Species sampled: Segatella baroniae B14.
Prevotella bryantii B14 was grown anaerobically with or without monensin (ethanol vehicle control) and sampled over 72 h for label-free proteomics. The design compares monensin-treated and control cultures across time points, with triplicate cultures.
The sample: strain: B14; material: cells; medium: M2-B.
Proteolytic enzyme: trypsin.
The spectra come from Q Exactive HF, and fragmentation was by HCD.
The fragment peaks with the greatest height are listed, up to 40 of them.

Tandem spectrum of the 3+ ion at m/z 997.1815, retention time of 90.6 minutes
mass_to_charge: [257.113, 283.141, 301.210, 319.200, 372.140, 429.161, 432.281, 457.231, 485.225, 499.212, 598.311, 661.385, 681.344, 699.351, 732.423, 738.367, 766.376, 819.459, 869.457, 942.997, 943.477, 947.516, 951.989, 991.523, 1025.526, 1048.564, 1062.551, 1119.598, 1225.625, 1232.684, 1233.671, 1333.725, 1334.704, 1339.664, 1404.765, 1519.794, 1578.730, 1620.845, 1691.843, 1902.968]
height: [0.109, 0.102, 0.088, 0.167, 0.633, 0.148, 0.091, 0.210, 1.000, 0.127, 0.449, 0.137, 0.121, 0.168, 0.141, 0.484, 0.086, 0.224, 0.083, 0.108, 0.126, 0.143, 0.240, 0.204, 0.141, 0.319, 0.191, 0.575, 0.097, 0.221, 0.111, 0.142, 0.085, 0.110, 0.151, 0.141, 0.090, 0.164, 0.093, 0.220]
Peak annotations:
b2	257.113
internal-PNA	283.141
y3	319.200
b3	372.140
y4	432.281
a4	457.231
b4	485.225
internal-PNATD	499.212
b5	598.311
y6	661.385
b6-H2O	681.344
b6	699.351
y7	732.423
b7-H2O	738.367
y8	819.459
b8	869.457
y19-H2O^2	942.997
y19-NH3^2	943.477
y9	947.516
y19^2	951.989
y20^2	1025.526
y10	1048.564
y11	1119.598
y12	1232.684
y13	1333.725
y14	1404.765
y15	1519.794
y16	1620.845
y19	1902.968
Possible sequences: {"[Formyl]-DLDLITGIAFPNATDATIATQSATQITAK": 0.90}
Modified residues: formylation on the N-terminus; Error: -2.2 ppm; Intensity explained: 84%; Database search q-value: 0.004; Species: Segatella baroniae; Order not fixed by the main ion series: D1-L2, G7-I8, P11-A13, T24-Q25, T27-K29